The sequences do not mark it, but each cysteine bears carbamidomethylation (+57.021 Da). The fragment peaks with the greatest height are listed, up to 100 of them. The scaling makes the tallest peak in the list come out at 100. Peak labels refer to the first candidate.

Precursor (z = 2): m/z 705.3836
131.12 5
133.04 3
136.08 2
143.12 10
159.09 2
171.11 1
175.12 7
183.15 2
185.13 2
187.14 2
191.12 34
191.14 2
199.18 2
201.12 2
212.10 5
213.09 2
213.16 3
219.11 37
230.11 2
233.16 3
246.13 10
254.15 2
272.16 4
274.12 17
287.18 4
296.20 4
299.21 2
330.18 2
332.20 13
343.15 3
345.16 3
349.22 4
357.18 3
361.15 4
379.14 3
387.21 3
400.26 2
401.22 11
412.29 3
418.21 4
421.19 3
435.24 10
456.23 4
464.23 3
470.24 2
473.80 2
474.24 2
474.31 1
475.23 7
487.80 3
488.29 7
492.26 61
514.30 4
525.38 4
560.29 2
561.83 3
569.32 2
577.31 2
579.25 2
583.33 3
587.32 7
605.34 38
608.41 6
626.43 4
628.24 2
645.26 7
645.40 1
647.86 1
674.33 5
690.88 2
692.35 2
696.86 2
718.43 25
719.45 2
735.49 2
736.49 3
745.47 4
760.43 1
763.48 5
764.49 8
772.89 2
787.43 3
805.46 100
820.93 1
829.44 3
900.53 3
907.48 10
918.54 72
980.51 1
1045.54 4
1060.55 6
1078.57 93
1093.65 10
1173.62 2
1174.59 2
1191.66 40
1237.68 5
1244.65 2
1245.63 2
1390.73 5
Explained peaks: 175.12: y1; 435.24: y3; 492.26: y4; 605.34: y5; 718.43: y6; 805.46: y7; 918.54: y8; 1078.57: y9; 1191.66: y10; 219.11: b2; 332.20: b3; 692.35: b6; 418.21: y3-NH3; 475.23: y4-NH3; 900.53: y8-H2O; 674.33: b6-H2O; 191.12: a2; 696.86: p-NH3 2+; 143.12: internal IG-CO; 171.11: internal IG; 201.12: internal LS; 246.13: internal LC-CO; 274.12: internal LC; 343.15: internal CLS-H2O; 361.15: internal CLS; 387.21: internal LCL; 421.19: internal FLC; 474.24: internal LCLS; 133.04: immonium C(cam); 136.08: immonium Y
Interpretation: AFLCLSLIGPYR, probability 0.99
Modifications: only the fixed ones | Chemical formula: C66H104N16O16S | Calculated mass: 1408.7537 Da | Precursor mass error: -0.7 ppm | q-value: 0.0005 | Protein match: Protein RRP5 homolog (Pdcd11, Q6NS46) | Residues: 1226-1237 | Taxon: Mus musculus | Stretches of unproven order: A1-F2, P10-Y11

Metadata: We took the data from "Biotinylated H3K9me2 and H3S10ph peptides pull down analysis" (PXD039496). Species sampled: Mus musculus. Experimental condition: strain: EGFP-SSC cell line; material: spermatogonial stem cell lysate; time: 48 h differentiation co-culture; extract: biotin-streptavidin peptide pull-down, on-bead digest. For digestion, trypsin was used. The experiment used Orbitrap Fusion Lumos as its mass spectrometer. The peak lists were processed by MaxQuant, which moves fragments of known charge to their 1+ m/z.